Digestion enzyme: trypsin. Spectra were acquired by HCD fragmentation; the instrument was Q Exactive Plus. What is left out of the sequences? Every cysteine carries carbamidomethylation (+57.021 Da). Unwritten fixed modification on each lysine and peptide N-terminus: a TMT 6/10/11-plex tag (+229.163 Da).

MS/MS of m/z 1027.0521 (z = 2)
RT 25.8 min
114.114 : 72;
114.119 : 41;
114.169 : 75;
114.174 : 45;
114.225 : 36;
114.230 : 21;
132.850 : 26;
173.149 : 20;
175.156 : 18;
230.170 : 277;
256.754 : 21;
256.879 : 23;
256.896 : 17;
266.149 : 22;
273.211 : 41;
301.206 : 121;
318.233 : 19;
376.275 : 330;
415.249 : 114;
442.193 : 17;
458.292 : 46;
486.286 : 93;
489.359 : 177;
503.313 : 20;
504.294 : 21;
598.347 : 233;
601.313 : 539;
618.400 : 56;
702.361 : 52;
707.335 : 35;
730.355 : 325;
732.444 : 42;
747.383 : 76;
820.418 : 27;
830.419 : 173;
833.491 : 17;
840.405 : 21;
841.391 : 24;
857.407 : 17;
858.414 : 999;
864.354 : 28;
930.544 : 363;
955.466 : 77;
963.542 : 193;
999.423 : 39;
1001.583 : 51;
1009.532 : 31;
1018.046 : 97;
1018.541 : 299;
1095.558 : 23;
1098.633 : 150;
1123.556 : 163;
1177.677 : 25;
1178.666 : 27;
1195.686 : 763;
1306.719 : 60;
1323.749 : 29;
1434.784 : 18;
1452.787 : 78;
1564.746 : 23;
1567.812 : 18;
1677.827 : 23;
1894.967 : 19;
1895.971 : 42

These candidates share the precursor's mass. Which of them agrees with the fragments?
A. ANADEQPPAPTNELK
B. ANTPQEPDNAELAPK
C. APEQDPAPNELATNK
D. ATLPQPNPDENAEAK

A
The b and y ions that match come to 23 for A, 5 for B, 3 for C and 3 for D.

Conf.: very high, 99%
Ion assignments:
- 230.170: intact tag
- 266.149: PPA internal
- 273.211: a1
- 301.206: b1
- 376.275: y1
- 415.249: b2
- 442.193: PTNE internal
- 458.292: a3
- 486.286: b3
- 489.359: y2
- 598.347: y9++
- 601.313: b4
- 618.400: y3
- 702.361: a5
- 730.355: b5
- 732.444: y4
- 830.419: a6
- 833.491: y5
- 840.405: b6-H2O
- 841.391: b6-NH3
- 858.414: b6
- 930.544: y6
- 955.466: b7
- 1001.583: y7
- 1018.046: precursor-H2O++
- 1018.541: precursor-NH3++
- 1095.558: a9
- 1098.633: y8
- 1123.556: b9
- 1177.677: y9-H2O
- 1178.666: y9-NH3
- 1195.686: y9
- 1306.719: y10-NH3
- 1323.749: y10
- 1434.784: y11-H2O
- 1452.787: y11
- 1564.746: b13
- 1567.812: y12
- 1677.827: b14